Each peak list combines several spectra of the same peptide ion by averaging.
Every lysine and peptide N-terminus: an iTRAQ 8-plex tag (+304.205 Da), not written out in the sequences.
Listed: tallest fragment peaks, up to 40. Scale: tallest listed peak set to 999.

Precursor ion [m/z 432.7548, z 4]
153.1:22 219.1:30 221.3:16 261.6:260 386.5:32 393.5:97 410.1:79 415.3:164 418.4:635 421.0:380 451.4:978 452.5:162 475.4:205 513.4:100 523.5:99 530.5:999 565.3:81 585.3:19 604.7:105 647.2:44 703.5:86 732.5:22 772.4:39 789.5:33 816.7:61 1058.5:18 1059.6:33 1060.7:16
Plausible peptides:
1) IGPMLNEFAK: 99%
PTMs: only the fixed ones; Elemental formula: C65[13C]14H130N18[15N]2O20S; Protein's organism: Arabidopsis thaliana; Order not shown by the fragments: P3-M4, N6-E7, F8-A9
Fragment ions: b7++ = 530.5; y1 = 451.4; b1 = 418.4; b2 = 475.4; y1 iso1 = 452.5; y6++ = 513.4; b4 = 703.5; b5 = 816.7; y9-H2O++ = 647.2; b7 = 1059.6; b7 iso1 = 1060.7

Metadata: The sample originates from Arabidopsis thaliana. MS2 fragmentation method: CID. Expect fragment mass errors of up to 0.5 m/z.